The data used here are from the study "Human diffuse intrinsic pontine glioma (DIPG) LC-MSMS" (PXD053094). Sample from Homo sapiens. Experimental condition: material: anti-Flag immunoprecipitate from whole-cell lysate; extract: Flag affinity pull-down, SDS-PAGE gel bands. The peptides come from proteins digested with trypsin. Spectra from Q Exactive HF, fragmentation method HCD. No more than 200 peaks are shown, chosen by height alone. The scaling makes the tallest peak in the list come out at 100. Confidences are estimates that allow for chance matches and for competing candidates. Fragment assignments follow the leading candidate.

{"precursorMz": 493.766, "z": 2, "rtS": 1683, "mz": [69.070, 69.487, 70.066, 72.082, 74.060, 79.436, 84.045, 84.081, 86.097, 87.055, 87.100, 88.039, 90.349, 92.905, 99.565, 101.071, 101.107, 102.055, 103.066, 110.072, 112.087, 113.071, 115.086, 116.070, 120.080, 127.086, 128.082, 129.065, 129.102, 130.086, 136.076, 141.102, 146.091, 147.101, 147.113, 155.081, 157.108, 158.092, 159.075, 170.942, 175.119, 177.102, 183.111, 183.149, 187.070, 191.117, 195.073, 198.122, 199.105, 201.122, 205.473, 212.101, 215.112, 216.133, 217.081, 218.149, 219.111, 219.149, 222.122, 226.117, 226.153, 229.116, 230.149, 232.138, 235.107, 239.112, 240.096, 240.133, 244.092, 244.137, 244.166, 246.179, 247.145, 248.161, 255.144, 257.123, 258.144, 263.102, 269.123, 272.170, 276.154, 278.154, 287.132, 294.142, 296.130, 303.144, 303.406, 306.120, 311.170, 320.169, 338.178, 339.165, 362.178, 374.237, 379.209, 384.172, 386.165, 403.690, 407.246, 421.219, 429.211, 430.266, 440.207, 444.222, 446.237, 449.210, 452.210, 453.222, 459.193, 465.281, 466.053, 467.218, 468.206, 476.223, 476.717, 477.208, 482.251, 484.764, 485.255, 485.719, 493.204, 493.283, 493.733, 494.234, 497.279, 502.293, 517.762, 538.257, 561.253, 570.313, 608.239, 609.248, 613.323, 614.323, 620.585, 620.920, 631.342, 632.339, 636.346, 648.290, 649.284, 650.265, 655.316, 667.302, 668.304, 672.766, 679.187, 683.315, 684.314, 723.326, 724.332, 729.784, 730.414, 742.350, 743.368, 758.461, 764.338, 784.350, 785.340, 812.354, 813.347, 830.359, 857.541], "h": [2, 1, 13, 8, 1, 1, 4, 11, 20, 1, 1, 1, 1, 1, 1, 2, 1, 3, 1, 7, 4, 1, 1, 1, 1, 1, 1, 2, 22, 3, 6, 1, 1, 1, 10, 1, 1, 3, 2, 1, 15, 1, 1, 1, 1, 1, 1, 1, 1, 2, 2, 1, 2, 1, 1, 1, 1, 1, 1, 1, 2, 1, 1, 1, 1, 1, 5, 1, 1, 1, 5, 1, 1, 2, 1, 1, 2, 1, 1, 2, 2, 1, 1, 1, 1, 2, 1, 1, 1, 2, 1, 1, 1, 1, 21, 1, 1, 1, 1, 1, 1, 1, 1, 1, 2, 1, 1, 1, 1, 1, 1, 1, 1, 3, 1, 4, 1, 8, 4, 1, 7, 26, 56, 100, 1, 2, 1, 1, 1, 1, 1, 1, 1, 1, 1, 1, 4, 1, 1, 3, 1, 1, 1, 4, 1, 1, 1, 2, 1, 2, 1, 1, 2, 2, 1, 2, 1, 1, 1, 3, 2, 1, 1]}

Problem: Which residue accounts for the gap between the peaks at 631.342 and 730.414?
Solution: Observed difference: 99.072. Matching residue: valine (V). Residue mass: 99.068.

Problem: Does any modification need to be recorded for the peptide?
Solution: No, there is none to report.

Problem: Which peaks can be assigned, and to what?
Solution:
- 147.113: y_1+ +K
- 246.179: y_2+ +V
- 374.237: y_3+ +Q
- 502.293: y_4+ +Q
- 631.342: y_5+ +E
- 730.414: y_6+ +V
- 257.123: b_2+ +QQ
- 129.102: y_1-H2O+
- 130.086: y_1-NH3+
- 613.323: y_5-H2O+
- 421.219: y_7-NH3++
- 239.112: b_2-H2O+
- 240.096: b_2-NH3+
- 338.178: b_3-H2O+
- 339.165: b_3-NH3+
- 467.218: b_4-H2O+
- 468.206: b_4-NH3+
- 101.071: a_1+
- 484.764: p-H2O++
- 485.255: p-NH3++
- 72.082: imm. V
- 84.045: imm. E-H2O
- 84.081: imm. K-NH3
- 101.107: imm. K
- 102.055: imm. E

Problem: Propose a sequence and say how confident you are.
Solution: QQVEQQVK [98%]

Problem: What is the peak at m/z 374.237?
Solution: At m/z 374.237: y_3+, corresponding to the last 3 residues (QVK), charge 1+.